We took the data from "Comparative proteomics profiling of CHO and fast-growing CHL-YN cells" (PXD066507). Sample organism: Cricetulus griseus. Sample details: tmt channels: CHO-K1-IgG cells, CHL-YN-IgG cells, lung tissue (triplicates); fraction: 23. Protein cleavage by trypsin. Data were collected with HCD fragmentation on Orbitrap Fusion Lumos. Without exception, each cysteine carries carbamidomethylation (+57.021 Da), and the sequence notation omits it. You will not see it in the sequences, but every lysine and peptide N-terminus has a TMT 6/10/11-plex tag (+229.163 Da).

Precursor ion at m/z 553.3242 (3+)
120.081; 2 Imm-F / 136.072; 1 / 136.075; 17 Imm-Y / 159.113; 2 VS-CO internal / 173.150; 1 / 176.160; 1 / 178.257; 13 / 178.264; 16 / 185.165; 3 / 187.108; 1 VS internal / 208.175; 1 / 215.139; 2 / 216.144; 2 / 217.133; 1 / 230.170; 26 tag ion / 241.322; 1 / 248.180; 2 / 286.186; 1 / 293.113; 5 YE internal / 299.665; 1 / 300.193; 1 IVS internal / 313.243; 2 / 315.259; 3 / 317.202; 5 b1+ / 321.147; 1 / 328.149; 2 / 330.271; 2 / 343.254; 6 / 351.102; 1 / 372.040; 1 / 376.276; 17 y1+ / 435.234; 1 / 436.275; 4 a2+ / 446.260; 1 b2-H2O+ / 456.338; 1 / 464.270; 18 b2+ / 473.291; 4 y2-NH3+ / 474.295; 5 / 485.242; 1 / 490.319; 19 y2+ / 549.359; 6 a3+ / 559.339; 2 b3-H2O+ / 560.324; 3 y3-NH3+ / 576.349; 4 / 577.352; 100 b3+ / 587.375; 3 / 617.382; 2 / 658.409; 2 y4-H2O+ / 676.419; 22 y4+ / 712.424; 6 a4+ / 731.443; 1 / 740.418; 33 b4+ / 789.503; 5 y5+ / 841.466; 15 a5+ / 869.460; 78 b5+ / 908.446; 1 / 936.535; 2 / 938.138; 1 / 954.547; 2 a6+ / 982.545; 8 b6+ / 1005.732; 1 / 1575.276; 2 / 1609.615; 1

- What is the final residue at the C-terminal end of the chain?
  K, that is, lysine.

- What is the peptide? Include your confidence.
  SFLYEIVSNK
Match confidence: confident, 99%
Not ruled out: n/a

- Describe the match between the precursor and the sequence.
  Taking 553.3237 as the calculated m/z, the error equals +0.9 ppm.

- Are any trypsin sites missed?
  Missed cleavages: none.